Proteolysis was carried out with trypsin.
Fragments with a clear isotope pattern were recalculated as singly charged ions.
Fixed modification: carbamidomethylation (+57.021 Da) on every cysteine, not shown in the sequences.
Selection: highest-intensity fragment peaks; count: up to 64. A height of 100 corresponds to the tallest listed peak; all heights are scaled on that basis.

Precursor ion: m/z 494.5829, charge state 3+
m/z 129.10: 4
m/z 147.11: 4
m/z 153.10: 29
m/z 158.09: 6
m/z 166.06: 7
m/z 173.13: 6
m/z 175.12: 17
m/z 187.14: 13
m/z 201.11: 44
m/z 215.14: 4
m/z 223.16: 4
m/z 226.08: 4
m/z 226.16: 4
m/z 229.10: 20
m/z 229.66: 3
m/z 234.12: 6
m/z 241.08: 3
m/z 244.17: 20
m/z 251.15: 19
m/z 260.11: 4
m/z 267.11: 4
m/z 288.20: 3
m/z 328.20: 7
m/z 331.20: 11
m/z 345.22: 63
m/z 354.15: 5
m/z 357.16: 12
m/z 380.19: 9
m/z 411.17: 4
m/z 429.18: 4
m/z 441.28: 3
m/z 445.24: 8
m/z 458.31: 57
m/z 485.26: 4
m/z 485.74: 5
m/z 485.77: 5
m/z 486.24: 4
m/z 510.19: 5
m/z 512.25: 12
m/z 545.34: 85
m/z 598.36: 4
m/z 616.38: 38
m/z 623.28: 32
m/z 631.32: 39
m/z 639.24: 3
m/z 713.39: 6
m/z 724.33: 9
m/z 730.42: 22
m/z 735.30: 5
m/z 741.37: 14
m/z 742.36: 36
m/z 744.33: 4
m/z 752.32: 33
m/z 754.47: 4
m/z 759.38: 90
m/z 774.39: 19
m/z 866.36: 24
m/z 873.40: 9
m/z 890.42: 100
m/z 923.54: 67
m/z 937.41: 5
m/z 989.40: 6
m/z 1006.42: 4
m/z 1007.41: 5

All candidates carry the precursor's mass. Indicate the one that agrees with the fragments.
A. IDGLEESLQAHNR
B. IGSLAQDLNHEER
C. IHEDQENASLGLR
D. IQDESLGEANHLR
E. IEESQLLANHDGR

IHEDQENASLGLR, candidate C.

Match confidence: 99%
Peaks accounted for: y1-NH3 (158.09), y1 (175.12), a2 (223.16), y4^2+ (229.66), b2 (251.15), internal HE (267.11), y2 (288.20), y3-NH3 (328.20), y3 (345.22), b3 (380.19), y4-NH3 (441.28), y4 (458.31), y9-H2O^2+ (485.26), y9-H2O^2+ isotope (485.77), internal HEDQ (510.19), y5 (545.34), y6-H2O (598.36), y6 (616.38), b5 (623.28), y7-NH3 (713.39), a6 (724.33), y7 (730.42), b6-NH3 (735.30), prec^2+ (741.37), b6 (752.32), b7 (866.36), b8 (937.41), b9-H2O (1006.42), b9-NH3 (1007.41)